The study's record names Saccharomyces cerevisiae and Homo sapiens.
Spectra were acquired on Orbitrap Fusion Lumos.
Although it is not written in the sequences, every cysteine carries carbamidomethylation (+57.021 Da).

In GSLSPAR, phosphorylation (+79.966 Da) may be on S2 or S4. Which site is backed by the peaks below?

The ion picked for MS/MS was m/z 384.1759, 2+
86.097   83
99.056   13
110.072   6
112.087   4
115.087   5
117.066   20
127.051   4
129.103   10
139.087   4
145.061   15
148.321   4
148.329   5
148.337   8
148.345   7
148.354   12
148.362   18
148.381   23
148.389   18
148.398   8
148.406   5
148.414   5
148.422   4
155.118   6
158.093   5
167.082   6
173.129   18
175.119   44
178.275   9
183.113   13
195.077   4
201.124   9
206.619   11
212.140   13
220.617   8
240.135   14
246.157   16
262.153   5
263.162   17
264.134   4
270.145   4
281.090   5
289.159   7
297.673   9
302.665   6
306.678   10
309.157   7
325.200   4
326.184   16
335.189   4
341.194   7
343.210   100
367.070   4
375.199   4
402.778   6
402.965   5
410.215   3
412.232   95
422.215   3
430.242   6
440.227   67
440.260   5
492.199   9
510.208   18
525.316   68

b2 at 145.061 and y4 at 510.208: consistent with S4, not with S2. The modification is placed on S4, which gives GSLS[+79.9663]PAR.

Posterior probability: 99%
Annotation: y1 = 175.12 | y2 = 246.16 | y3 = 343.21 | y4 = 510.21 | b2 = 145.06 | y1-17 = 158.09 | y3-18 = 325.20 | y3-17 = 326.18 | y4-98 = 412.23 | y4-18 = 492.20 | y4-98(2+) = 206.62 | y5-98 = 525.32 | y5-98(2+) = 263.16 | y6-98(2+) = 306.68 | b2-18 = 127.05 | b3-18 = 240.14 | a2 = 117.07 | parent-98(2+) = 335.19 | int. SL-28 = 173.13 | int. SL-18 = 183.11 | int. SL = 201.12 | int. LS[+79.9663] = 281.09 | immonium L/I = 86.10 | immonium R-17 = 112.09